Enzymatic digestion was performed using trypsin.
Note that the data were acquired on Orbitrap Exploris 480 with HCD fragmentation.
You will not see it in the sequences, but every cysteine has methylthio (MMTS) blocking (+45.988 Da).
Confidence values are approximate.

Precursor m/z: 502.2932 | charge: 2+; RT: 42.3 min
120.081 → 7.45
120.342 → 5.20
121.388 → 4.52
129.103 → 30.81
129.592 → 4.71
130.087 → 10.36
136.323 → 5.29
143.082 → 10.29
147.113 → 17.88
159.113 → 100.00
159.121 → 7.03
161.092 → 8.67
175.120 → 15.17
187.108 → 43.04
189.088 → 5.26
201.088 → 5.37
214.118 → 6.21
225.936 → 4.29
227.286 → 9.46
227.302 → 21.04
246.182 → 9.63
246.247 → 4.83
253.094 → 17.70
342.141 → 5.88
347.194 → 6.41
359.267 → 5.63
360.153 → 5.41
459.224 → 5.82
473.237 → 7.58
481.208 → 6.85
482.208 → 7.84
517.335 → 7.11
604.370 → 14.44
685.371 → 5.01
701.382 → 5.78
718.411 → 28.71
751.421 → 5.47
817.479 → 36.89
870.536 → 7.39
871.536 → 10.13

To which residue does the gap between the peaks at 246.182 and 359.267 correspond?
Observed difference: 113.085. Matching residue: leucine or isoleucine (L/I). Residue mass: 113.084.

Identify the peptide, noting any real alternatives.
SVVNSSAIVK (confidence 0.99)

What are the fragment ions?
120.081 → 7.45 [unassigned]
120.342 → 5.20 [unassigned]
121.388 → 4.52 [unassigned]
129.103 → 30.81 [y1-H2O]
129.592 → 4.71 [unassigned]
130.087 → 10.36 [y1-NH3]
136.323 → 5.29 [unassigned]
143.082 → 10.29 [unassigned]
147.113 → 17.88 [y1]
159.113 → 100.00 [a2]
159.121 → 7.03 [unassigned]
161.092 → 8.67 [unassigned]
175.120 → 15.17 [unassigned]
187.108 → 43.04 [b2]
189.088 → 5.26 [unassigned]
201.088 → 5.37 [unassigned]
214.118 → 6.21 [int. VN]
225.936 → 4.29 [unassigned]
227.286 → 9.46 [unassigned]
227.302 → 21.04 [unassigned]
246.182 → 9.63 [y2]
246.247 → 4.83 [unassigned]
253.094 → 17.70 [unassigned]
342.141 → 5.88 [unassigned]
347.194 → 6.41 [unassigned]
359.267 → 5.63 [y3]
360.153 → 5.41 [int. NSSA]
459.224 → 5.82 [unassigned]
473.237 → 7.58 [unassigned]
481.208 → 6.85 [unassigned]
482.208 → 7.84 [unassigned]
517.335 → 7.11 [y5]
604.370 → 14.44 [y6]
685.371 → 5.01 [unassigned]
701.382 → 5.78 [y7-NH3]
718.411 → 28.71 [y7]
751.421 → 5.47 [unassigned]
817.479 → 36.89 [y8]
870.536 → 7.39 [unassigned]
871.536 → 10.13 [unassigned]

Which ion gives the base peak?
Ion: a2. m/z: 159.113. Corresponds to the first 2 residues (SV), charge 1+, minus CO.

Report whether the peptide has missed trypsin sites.
Missed cleavages: none.

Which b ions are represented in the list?
b2.

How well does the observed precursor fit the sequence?
The error is +0.9 ppm, given a calculated m/z of 502.2928.